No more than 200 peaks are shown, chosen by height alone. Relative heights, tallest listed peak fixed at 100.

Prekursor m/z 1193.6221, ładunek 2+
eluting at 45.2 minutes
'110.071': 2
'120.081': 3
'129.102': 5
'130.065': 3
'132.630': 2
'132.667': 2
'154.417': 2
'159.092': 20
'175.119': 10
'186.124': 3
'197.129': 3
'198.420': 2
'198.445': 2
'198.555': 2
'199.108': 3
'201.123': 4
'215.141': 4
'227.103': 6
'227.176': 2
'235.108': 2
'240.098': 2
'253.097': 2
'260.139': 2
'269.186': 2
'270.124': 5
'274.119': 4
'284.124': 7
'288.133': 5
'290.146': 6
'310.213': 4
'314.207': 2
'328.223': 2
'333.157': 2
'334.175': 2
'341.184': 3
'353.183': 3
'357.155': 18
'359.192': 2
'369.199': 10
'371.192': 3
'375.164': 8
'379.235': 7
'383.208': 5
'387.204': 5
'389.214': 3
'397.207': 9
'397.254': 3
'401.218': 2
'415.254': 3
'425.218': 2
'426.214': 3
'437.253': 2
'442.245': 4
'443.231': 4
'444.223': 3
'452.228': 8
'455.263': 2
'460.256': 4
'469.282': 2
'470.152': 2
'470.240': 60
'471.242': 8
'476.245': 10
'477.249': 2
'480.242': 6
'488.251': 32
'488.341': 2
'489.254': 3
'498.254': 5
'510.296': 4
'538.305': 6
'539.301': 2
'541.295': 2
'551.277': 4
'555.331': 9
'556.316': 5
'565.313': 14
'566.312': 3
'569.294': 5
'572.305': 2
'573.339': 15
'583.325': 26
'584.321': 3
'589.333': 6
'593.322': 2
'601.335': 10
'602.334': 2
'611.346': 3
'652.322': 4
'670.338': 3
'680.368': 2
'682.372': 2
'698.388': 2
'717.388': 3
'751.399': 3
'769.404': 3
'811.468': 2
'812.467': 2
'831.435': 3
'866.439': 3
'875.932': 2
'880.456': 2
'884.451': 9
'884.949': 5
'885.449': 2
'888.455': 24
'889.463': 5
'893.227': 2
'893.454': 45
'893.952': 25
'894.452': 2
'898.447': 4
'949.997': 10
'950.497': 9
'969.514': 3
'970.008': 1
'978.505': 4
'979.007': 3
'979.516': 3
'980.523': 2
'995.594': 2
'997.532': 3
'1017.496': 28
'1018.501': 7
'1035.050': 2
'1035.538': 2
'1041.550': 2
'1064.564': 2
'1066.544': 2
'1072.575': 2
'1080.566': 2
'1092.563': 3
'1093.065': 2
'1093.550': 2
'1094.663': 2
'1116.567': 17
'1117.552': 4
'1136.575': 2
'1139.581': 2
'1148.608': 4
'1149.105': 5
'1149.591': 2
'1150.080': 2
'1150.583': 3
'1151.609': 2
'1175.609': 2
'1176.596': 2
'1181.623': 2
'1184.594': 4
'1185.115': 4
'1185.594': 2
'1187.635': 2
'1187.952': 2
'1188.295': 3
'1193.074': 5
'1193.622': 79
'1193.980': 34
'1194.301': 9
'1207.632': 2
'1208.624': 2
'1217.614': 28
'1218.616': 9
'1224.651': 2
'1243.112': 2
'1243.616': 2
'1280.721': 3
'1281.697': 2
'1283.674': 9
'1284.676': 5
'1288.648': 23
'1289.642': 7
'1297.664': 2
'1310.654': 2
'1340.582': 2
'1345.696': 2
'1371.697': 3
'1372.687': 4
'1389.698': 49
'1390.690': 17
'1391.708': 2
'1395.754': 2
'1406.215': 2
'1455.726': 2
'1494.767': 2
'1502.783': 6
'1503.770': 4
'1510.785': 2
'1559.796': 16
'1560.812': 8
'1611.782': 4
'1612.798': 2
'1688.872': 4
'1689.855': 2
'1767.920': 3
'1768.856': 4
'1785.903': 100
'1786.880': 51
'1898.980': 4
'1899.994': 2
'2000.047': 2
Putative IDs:
* LSWTLPEGITATVEGNQLSVDR, 0.99
Share of listed intensity explained: 66%; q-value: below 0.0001; Species: Akkermansia muciniphila; Measured neutral mass: 2385.230 Da
Peak assignments:
- immonium W, 159.092
- y1+, 175.119
- internal-TL-H2O, 197.129
- internal-PE-CO, 199.108
- b2+, 201.123
- internal-TL, 215.141
- internal-PE, 227.103
- internal-WT-CO, 260.139
- internal-WT-H2O, 270.124
- internal-SW, 274.119
- internal-PEG, 284.124
- internal-WT, 288.133
- y2+, 290.146
- internal-SWT-H2O, 357.155
- internal-SWT, 375.164
- internal-WTL-H2O, 383.208
- b3+, 387.204
- y3+, 389.214
- internal-LPEG, 397.207
- internal-WTL, 401.218
- a4+, 460.256
- b4-H2O+, 470.240
- b4-H2O+ isotope, 471.242
- y4+, 476.245
- y4+ isotope, 477.249
- b4+, 488.251
- b4+ isotope, 489.254
- internal-PEGIT, 498.254
- internal-PEGITA, 569.294
- y5-NH3+, 572.305
- a5+, 573.339
- b5-H2O+, 583.325
- y5+, 589.333
- b5+, 601.335
- b5+ isotope, 602.334
- b6+, 698.388
- y6+, 717.388
- y7+, 831.435
- b8-H2O+, 866.439
- b8+, 884.451
- b8+ isotope, 885.449
- y8+, 888.455
- y8+ isotope, 889.463
- y17++, 893.454
- y17++ isotope, 893.952
- y17++ 2nd isotope, 894.452
- y18++, 949.997
- y18++ isotope, 950.497
- b9+, 997.532
- y9+, 1017.496
- y9+ isotope, 1018.501
- b10-H2O+, 1080.566
- y20++, 1093.550
- y10+, 1116.567
- b11-H2O+, 1151.609
- parent-NH3++, 1185.115
- parent++, 1193.622
- y11+, 1217.614
- y11+ isotope, 1218.616
- y12+, 1288.648
- y12+ isotope, 1289.642
- y13-H2O+, 1371.697
- y13+, 1389.698
- y13+ isotope, 1390.690
- y14+, 1502.783
- y15+, 1559.796
- y15+ isotope, 1560.812
- y17-NH3+, 1768.856
- y17+, 1785.903
- y18+, 1898.980
- y18+ isotope, 1899.994
- y19+, 2000.047

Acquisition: The origin of the sample is Akkermansia muciniphila ATCC BAA-835. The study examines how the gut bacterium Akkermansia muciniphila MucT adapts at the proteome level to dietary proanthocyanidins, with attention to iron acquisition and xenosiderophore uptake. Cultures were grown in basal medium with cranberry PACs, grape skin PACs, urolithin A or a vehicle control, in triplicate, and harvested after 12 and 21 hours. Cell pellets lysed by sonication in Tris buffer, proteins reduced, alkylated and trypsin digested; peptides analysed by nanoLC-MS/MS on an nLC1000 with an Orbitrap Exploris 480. Recorded for this sample: strain: MucT (ATCC BAA-835); material: cells; medium: basal medium; treatment: vehicle control; time: 12 h. Proteins were digested with trypsin. For these measurements the instrument was Orbitrap Exploris 480 and fragmentation was done by HCD.